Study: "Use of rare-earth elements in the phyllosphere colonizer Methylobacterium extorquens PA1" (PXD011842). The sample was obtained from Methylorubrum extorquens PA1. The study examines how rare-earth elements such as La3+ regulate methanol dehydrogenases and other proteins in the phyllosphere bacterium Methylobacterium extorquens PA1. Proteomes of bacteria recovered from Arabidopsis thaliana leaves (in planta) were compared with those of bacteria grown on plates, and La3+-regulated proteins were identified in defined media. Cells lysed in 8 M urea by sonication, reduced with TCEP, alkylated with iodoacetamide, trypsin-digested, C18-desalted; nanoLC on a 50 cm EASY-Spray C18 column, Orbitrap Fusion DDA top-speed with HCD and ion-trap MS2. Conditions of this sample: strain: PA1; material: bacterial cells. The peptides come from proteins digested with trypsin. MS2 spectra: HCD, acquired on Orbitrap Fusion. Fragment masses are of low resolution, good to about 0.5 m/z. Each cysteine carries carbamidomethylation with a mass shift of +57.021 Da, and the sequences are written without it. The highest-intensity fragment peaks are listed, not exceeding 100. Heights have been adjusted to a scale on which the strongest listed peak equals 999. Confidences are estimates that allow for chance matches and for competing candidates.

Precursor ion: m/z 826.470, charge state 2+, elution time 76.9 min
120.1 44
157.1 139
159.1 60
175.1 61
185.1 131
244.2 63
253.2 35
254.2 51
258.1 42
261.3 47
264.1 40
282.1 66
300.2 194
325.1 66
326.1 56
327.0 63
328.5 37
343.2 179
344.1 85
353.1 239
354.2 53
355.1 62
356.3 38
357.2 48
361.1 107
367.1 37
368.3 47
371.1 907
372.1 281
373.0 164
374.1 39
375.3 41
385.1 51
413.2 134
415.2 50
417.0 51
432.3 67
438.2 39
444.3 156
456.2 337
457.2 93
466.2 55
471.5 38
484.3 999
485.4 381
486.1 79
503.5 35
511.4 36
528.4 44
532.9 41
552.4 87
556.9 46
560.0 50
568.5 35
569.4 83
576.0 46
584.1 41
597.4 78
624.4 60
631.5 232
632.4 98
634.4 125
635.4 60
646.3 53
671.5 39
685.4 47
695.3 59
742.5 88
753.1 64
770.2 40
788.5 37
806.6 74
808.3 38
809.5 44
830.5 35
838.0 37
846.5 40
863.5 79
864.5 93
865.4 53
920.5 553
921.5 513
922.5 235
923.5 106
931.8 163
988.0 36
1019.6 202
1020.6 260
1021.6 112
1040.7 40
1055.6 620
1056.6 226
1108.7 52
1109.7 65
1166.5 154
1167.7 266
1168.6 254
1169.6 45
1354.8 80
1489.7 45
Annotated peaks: 244.2 [y2 +PK] | 357.2 [y3 +L] | 444.3 [y4 +S] | 671.5 [y7 +GAV] | 742.5 [y8 +A] | 1055.6 [y11 +PTD] | 528.4 [y11²⁺] | 1354.8 [y14 +GEL] | 185.1 [b2 +AI] | 484.3 [b5 +LGE] | 1109.7 [b12] | 466.2 [b5-H2O] | 1020.6 [b11-H2O] | 157.1 [a2] | 456.2 [a5] | 569.4 [a6] | 485.4 [b5 13C] | 1021.6 [b11-H2O 13C] | 1056.6 [y11 13C]
Best candidate: AILGELPTDAGAVSLPK
Confidence: 99%
Modified residues: none | Molecular formula: C74H126N18O24 | Matched intensity: 32% | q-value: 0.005